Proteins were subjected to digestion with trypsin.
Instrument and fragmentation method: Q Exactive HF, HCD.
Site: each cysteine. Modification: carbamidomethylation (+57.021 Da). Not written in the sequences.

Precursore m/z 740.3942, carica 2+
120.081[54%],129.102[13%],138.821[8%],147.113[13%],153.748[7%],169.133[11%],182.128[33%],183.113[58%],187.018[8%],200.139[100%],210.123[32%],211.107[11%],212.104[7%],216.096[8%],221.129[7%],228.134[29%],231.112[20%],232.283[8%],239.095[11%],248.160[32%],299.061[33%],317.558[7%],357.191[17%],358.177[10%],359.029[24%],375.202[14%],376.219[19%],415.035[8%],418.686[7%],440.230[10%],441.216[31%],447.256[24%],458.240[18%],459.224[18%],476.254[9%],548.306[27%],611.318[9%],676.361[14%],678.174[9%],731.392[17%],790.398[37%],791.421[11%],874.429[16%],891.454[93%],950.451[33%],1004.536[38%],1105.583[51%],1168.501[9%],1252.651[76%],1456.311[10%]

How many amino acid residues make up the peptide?
Peptide length = 13 residues.

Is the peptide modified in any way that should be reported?
No modifications to list.

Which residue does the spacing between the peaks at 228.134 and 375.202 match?
The distance between the peaks is 147.068, which fits the residue mass of phenylalanine (F), 147.068.

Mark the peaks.
147.113 = y1 +K; 248.160 = y2 +T; 376.219 = y3 +Q; 447.256 = y4 +A; 548.306 = y5 +T; 676.361 = y6 +Q; 790.398 = y7 +N; 891.454 = y8 +T; 1004.536 = y9 +I; 1105.583 = y10 +T; 1252.651 = y11 +F; 228.134 = b2 +QV; 375.202 = b3 +F; 476.254 = b4 +T; 129.102 = y1-H2O; 874.429 = y8-NH3; 210.123 = b2-H2O; 211.107 = b2-NH3; 357.191 = b3-H2O; 358.177 = b3-NH3; 458.240 = b4-H2O; 459.224 = b4-NH3; 200.139 = a2; 731.392 = parent-H2O^2+; 216.096 = int(TN); 120.081 = imm. F

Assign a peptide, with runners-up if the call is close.
QVFTITNQTAQTK (very high, 99%)

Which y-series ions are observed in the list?
y1, y2, y3, y4, y5, y6, y7, y8, y9, y10 and y11.

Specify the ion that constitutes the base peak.
m/z 200.139 is assigned as a2, that is, the first 2 residues (QV), charge 1+, minus CO.

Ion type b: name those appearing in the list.
b2, b3 and b4.

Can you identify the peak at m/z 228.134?
You are looking at b2 at m/z 228.134, which corresponds to the first 2 residues (QV), charge 1+.